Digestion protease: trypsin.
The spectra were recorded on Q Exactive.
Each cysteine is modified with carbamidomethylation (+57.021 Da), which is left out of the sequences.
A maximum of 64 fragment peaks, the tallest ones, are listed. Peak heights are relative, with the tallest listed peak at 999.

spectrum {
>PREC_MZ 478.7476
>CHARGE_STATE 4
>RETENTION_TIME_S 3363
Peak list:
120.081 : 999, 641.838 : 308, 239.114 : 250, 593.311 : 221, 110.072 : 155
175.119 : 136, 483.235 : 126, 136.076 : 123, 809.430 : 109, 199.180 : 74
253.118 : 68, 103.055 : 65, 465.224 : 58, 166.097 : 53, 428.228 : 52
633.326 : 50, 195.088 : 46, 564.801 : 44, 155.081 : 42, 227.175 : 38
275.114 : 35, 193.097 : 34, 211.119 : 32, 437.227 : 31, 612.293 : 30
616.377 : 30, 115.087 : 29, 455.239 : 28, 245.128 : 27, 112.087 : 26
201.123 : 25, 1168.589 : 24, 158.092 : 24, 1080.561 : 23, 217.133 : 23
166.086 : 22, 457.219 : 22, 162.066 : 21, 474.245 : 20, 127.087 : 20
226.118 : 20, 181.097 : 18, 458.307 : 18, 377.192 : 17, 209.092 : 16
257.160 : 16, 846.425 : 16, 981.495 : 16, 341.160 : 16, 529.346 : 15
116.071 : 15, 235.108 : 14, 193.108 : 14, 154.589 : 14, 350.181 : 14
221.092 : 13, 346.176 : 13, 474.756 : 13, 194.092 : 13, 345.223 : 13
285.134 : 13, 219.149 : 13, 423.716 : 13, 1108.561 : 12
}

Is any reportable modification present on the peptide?
No modifications to list.

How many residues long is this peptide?
15 residues long.

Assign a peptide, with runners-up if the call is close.
HTPFFPGYRPQFYVR 99%

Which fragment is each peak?
immonium H 110.072; immonium R-17 112.087; immonium F 120.081; PG-28 internal 127.087; immonium Y 136.076; PG internal 155.081; y1-17 158.092; y1 175.119; GY-28 internal 193.097; a2 211.119; PF-28 internal 217.133; GY internal 221.092; PQ internal 226.118; b2 239.114; PF internal 245.128; y2-17 257.160; TPF internal 346.176; GYR internal 377.192; y10^3 428.228; a4 455.239; b4-18 465.224; prec-18^4 474.245; y7-17^2 474.756; b4 483.235; y8^2 564.801; y9^2 593.311; b5-18 612.293; y10-17^2 633.326; y10^2 641.838; y6 809.430; y9-17 1168.589